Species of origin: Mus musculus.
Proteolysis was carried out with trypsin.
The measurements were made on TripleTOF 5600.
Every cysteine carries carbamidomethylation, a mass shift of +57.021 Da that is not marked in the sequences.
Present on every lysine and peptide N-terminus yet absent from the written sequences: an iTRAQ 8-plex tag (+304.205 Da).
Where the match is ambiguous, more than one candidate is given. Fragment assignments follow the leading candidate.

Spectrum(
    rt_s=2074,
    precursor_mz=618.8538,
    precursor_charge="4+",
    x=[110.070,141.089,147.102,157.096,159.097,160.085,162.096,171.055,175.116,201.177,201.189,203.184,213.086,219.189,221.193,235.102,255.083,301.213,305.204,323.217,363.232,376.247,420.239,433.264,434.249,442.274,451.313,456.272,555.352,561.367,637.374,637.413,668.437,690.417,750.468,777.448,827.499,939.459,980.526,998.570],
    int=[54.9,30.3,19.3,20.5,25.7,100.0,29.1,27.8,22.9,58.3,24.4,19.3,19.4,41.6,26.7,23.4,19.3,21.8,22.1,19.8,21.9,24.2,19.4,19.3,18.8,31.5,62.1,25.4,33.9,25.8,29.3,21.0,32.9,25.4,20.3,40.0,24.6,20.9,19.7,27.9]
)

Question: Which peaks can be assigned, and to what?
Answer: 451.313: y1, 637.374: y3, 750.468: y4, 442.274: b1, 555.352: b2, 668.437: b3, 363.232: b4^2+, 456.272: b6^2+, 998.570: b7, 110.070: immonium H

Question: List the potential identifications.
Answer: HLIGADSLIGPDTQIGEK
Conf.: very strong, 99%
Other possibilities: none